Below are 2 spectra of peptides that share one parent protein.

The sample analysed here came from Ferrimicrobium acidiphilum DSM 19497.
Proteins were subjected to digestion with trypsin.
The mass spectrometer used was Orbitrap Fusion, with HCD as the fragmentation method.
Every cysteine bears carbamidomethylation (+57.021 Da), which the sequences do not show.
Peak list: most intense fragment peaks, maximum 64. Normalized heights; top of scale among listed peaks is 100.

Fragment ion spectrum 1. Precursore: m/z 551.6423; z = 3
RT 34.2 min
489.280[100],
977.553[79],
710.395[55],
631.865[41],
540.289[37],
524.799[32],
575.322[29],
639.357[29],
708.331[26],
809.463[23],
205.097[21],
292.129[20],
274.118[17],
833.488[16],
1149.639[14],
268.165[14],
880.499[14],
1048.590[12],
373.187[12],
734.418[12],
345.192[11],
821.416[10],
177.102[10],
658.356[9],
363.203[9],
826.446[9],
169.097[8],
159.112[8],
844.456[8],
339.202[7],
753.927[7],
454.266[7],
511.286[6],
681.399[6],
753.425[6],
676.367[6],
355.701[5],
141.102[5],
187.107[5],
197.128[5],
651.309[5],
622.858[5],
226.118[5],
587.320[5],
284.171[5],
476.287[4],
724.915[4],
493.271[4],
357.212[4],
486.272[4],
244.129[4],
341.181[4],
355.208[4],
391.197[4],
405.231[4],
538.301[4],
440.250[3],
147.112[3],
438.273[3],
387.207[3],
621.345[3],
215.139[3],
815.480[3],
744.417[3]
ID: FGSVLTAPAVAVGQAHK [near certain, 99%]
Annotation: y1 = 147.112, y2 = 284.171, y3 = 355.208, y5 = 540.289, y6 = 639.357, y7 = 710.395, y7++ = 355.701, y8 = 809.463, y8++ = 405.231, y9 = 880.499, y10 = 977.553, y10++ = 489.280, y11 = 1048.590, y11++ = 524.799, y12 = 1149.639, y12++ = 575.322, y13++ = 631.865, y14++ = 681.399, y15++ = 724.915, y16++ = 753.425, b2 = 205.097, b3 = 292.129, b4 = 391.197, b7 = 676.367, b9 = 844.456, y13-H2O++ = 622.858, y16-H2O++ = 744.417, b3-H2O = 274.118, b4-H2O = 373.187, b5-H2O = 486.272, b6-H2O = 587.320, b7-H2O = 658.356, b9-H2O = 826.446, a2 = 177.102, a4 = 363.203, internal AP-CO = 141.102, internal SV-CO = 159.112, internal AP = 169.097, internal SV = 187.107, internal LT-H2O = 197.128, internal LT = 215.139, internal GSV-H2O = 226.118, internal GSV = 244.129, internal PAV = 268.165, internal APAV = 339.202, internal TAPA = 341.181, internal GSVL = 357.212, internal PAVAV = 438.273, y16++ isotope = 753.927

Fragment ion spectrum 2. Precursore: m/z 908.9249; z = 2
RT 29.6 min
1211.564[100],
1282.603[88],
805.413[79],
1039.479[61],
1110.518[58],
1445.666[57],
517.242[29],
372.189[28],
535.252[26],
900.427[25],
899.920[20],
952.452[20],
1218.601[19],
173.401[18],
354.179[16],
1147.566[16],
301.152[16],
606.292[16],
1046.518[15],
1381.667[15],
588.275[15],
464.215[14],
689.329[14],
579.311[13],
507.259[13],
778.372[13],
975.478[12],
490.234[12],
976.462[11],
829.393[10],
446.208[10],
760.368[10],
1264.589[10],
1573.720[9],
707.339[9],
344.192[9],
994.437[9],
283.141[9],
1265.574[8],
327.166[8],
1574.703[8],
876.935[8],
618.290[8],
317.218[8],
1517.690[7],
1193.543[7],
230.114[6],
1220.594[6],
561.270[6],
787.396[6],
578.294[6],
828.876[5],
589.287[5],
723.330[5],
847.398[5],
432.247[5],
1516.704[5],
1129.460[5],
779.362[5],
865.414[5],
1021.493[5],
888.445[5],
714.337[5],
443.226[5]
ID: AATGAYATASM[+15.9949]PEFDGLK [near certain, 99%]
Annotation: y3 = 317.218, y4 = 432.247, y5 = 579.311, y7 = 805.413, y8 = 952.452, y9 = 1039.479, y10 = 1110.518, y11 = 1211.564, y12 = 1282.603, y13 = 1445.666, y13++ = 723.330, y14 = 1516.704, y15 = 1573.720, b4 = 301.152, b5 = 372.189, b6 = 535.252, b7 = 606.292, b8 = 707.339, b9 = 778.372, b10 = 865.414, y7-H2O = 787.396, y8-CH4SO = 888.445, y9-CH4SO = 975.478, y10-CH4SO = 1046.518, y11-CH4SO = 1147.566, y11-H2O = 1193.543, y12-CH4SO = 1218.601, y12-H2O = 1264.589, y12-NH3 = 1265.574, y13-CH4SO = 1381.667, y13-H2O++ = 714.337, y16-H2O++ = 828.876, b4-H2O = 283.141, b5-H2O = 354.179, b6-H2O = 517.242, b7-H2O = 588.275, b8-H2O = 689.329, b9-H2O = 760.368, b10-H2O = 847.398, b11-H2O = 994.437, a5 = 344.192, a6 = 507.259, a7 = 578.294, precursor-H2O++ = 899.920, internal ATG = 230.114, precursor-H2O++ isotope = 900.427

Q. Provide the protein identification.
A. Leucine-specific-binding protein (livK, A0A0D8FQH3).

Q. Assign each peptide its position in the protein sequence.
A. AATGAYATASMPEFDGLK (50-67), FGSVLTAPAVAVGQAHK (124-140).

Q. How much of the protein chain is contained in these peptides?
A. The peptides cover 35 of the 421 residues, i.e. 8%.